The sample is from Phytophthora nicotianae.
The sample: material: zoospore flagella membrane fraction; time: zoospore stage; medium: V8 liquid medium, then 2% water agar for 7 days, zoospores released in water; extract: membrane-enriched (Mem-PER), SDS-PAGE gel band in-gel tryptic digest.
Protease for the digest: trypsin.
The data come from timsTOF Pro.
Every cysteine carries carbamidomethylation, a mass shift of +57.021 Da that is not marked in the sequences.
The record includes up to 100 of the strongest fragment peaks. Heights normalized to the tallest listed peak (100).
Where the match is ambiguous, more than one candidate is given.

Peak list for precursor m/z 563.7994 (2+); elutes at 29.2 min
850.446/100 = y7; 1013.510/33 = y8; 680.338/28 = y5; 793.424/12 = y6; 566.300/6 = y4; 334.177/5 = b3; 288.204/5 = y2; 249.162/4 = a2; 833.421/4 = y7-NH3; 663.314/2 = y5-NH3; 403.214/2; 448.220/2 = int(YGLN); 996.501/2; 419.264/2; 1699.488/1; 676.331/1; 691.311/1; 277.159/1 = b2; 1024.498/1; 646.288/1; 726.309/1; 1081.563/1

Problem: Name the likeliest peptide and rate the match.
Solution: {"LYGLNYDLR": 0.99}

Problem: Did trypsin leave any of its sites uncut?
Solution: None present.

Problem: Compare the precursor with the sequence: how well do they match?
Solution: The calculated value is m/z 563.7982, and the resulting error is +2.1 ppm.

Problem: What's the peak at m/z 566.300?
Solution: The peak at m/z 566.300 is y4: the last 4 residues (YDLR), charge 1+.